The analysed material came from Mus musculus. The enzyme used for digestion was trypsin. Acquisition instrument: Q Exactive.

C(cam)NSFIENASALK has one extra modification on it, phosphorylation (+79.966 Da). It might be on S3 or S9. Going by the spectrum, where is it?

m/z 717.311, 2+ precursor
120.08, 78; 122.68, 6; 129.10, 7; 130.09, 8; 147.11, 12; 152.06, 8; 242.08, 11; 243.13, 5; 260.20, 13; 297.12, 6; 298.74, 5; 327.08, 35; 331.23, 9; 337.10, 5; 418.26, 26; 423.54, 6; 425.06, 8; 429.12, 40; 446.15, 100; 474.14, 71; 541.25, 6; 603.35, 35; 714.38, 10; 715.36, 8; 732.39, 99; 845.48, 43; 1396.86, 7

The modification must be on S3, not on S9, to fit y6 at 603.35, y7 at 732.39 and y8 at 845.48. Assigned site S3: C(cam)NS(ph)FIENASALK.

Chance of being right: 0.99
Assignments:
mz,ion
120.08,imm(F)
129.10,y1-H2O
130.09,y1-NH3
147.11,y1
243.13,internal IE
260.20,y2
331.23,y3
418.26,y4
425.06,b3-NH3
603.35,y6
714.38,y7-H2O
715.36,y7-NH3
732.39,y7
845.48,y8